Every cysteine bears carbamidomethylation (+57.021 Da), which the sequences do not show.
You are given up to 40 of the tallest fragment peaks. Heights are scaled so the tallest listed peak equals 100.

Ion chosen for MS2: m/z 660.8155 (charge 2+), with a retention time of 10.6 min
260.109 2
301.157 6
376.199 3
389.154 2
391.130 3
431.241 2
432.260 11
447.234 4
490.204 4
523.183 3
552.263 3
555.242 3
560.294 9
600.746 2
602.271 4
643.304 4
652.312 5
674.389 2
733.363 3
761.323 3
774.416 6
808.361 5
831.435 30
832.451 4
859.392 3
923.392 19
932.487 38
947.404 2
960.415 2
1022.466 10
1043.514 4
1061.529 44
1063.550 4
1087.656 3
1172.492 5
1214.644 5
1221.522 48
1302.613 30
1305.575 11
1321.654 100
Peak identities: 432.260 (y4), 774.416 (y7 +DVQ), 831.435 (y8 +G), 932.487 (y9 +T), 1061.529 (y10 +E), 260.109 (b2 +VC), 389.154 (b3 +E), 490.204 (b4 +T), 761.323 (b7 +GDV), 960.415 (b9 +QA), 1043.514 (y10-18), 602.271 (y11-18(2+)), 652.312 (precursor-17(2+)), 391.130 (int CET)
ID: VCETGDVQAVSR 99%
Elemental formula: C52H89N17O21S
Precursor mass error: +1.9 ppm
Intensity explained: 35%
Order taken from the database: V1-C2, D6-V7, V10-R12
Further peaks fit a co-eluting peptide: SNVVDDM[Oxidation]VASNR (2+, m/z 661.81): 376.199 (y3), 447.234 (y4), 923.392 (y8), 1022.466 (y9)

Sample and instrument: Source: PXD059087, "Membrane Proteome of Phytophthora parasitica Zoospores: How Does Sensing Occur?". The sample derives from Phytophthora nicotianae. Experimental condition: material: zoospore flagella membrane fraction; time: zoospore stage; medium: V8 liquid medium, then 2% water agar for 7 days, zoospores released in water; extract: membrane-enriched (Mem-PER), SDS-PAGE gel band in-gel tryptic digest. Digest: trypsin. Instrument used: timsTOF Pro.